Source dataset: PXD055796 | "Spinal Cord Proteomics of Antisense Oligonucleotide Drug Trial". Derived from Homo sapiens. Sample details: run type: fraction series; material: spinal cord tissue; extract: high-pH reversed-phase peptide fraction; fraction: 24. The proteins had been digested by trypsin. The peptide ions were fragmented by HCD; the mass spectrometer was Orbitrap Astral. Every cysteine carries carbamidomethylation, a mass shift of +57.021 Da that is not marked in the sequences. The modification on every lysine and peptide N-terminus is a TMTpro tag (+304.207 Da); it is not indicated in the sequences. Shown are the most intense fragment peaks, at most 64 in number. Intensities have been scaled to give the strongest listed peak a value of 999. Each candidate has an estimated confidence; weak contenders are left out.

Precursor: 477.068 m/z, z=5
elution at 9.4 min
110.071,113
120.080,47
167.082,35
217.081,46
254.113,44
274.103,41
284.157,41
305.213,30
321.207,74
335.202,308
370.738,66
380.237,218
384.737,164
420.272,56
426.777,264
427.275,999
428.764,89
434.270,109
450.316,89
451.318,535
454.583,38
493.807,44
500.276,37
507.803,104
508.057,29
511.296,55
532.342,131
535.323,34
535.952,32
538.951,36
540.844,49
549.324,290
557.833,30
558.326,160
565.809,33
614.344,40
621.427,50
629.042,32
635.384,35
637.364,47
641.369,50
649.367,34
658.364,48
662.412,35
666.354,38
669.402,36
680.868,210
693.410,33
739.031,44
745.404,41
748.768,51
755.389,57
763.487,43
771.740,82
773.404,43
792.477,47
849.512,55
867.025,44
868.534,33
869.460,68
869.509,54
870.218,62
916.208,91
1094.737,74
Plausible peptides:
1. NLHVVFTMNPSSEGLK (confident, 99%)
Mods: only the fixed ones
Chemical formula: C94[13C]14H175N23[15N]4O30S
Calculated monoisotopic mass: 2380.3070 Da
Explained intensity: 40%
Backbone bonds with an ion: 9 of 15
Organism: Homo sapiens
Neutral mass: 2380.304 Da
Marked peaks: 110.071 (Imm-H), 120.080 (Imm-F), 274.103 (int. SEG), 305.213 (intact tag), 335.202 (b3 2+), 384.737 (b4 2+), 434.270 (b5 2+), 451.318 (y1), 507.803 (b6 2+), 511.296 (y7 2+), 532.342 (b2), 549.324 (b7-H2O 2+), 558.326 (b7 2+), 621.427 (y3), 669.402 (b3), 680.868 (b9 2+), 849.512 (b5-H2O)